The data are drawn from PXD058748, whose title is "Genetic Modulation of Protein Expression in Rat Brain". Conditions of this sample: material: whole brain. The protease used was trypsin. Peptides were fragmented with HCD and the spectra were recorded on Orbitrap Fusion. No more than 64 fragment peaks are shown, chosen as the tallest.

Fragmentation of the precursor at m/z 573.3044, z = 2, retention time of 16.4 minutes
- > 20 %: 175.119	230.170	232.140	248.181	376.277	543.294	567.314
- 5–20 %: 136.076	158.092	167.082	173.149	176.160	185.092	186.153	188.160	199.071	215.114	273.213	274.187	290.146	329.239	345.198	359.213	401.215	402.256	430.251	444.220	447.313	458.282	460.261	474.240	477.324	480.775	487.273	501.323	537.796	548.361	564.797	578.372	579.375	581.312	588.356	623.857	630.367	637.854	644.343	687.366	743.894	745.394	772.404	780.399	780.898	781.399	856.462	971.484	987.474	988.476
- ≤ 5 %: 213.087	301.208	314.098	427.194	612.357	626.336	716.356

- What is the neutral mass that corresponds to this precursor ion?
  1144.594 Da, which is the difference m/z − 1.00728 multiplied by 2.

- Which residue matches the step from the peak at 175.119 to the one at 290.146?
  It works out to 115.027, which fits aspartate (D) (residue mass 115.027).

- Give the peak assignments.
  y(1) +R: 175.12
y(2) +D: 290.15
y(6): 716.36
b(1) +[TMT6plex]-A: 301.21
b(2) +E: 430.25
b(4) +LS: 630.37
b(6) +PE: 856.46
b(7) +D: 971.48
y(1)-NH3: 158.09
b(4)-H2O: 612.36
a(1): 273.21
a(2): 402.26
tag ion: 230.17

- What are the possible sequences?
  [TMT6plex]-AELSPEDR
Estimated confidence: 0.95
Lower-ranked matches: none in contention

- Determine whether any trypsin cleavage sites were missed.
  Zero missed sites.

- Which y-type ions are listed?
  y1, y2 and y6.